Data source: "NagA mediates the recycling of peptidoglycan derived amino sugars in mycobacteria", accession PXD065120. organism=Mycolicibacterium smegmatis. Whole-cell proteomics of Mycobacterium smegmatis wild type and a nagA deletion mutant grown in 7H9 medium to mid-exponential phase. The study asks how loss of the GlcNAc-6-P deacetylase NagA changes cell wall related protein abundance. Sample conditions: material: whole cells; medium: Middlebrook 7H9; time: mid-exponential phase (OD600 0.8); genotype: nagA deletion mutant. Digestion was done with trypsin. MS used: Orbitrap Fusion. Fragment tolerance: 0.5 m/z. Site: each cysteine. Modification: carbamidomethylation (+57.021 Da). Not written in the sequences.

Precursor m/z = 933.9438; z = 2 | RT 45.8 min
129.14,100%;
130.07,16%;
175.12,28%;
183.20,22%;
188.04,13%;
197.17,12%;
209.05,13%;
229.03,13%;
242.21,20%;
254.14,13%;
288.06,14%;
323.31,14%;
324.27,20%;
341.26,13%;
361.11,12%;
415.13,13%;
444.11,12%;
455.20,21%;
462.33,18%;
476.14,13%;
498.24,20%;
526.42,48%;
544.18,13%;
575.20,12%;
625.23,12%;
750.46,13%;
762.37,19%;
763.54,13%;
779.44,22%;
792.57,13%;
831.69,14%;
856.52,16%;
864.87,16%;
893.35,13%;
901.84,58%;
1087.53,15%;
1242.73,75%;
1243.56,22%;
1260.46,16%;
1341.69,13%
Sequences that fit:
- M[Oxidation]GLHAVPTTSAFYDNAR, high, 90%
Mods: oxidation on M1
Theoretical neutral mass: 1865.8730 Da
Matched intensity: 30%
Bonds covered: 5 of 16
Source protein: Acyl-CoA dehydrogenase (MSMEG_0108, A0QNN6)
Order not shown by the fragments: M1-H4, P7-S10, A11-A16
Explained peaks: 1242.73 [y11]; 526.42 [b5]; 175.12 [y1]; 1243.56 [y11 13C]; 455.20 [b4]; 498.24 [a5]; 856.52 [y7]; 1341.69 [y12]; 625.23 [b6]